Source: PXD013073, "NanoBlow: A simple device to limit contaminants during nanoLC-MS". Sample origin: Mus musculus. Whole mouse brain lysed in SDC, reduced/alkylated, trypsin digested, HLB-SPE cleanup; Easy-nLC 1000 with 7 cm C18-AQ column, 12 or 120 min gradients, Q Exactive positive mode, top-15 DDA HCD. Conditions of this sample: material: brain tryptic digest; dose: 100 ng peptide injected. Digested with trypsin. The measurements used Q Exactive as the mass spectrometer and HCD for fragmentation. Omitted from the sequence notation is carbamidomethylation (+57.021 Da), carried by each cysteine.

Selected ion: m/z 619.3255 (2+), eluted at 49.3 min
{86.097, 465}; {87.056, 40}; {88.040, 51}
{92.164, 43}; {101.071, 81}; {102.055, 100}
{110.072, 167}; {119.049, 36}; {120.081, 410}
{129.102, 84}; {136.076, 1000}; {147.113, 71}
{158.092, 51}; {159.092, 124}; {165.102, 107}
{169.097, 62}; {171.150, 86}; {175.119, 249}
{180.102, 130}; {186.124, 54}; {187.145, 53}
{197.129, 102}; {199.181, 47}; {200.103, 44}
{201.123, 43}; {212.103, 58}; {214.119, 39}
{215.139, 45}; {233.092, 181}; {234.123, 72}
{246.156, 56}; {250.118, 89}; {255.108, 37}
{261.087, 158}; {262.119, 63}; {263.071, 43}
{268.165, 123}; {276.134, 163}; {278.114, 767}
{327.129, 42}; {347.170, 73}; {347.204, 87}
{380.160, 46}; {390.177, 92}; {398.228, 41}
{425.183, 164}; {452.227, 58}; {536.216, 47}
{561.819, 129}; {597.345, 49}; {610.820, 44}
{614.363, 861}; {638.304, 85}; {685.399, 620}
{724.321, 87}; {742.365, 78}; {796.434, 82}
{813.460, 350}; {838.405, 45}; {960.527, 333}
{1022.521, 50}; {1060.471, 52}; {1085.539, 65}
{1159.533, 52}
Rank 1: YNFQAPAVTAR - 99%
Formula: C56H84N16O16 | Calculated mass: 1236.6251 Da | Precursor error: +9.1 ppm | Cleavages seen: 7 of 10 | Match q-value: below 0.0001 | Protein: Contactin-associated protein-like 2 (Cntnap2, Q9CPW0) | Position in protein: 1017-1027 | Species: Mus musculus | Residues the ladder does not order: Y1-N2, P6-V8
Interpreted peaks:
136.08	Y immonium
614.36	y6
278.11	b2
685.40	y7
120.08	F immonium
813.46	y8
960.53	y9
175.12	y1
425.18	b3
276.13	int FQ
261.09	b2-17
268.17	int PAV
390.18	int NFQ
250.12	a2
347.20	y3
796.43	y8-17
101.07	Q immonium
347.17	int FQA
234.12	int NF-28
262.12	int NF
169.10	int AP
246.16	y2
158.09	y1-17
536.22	b4-17
200.10	int QA
201.12	int VT
398.23	y8-18(2+)
87.06	N immonium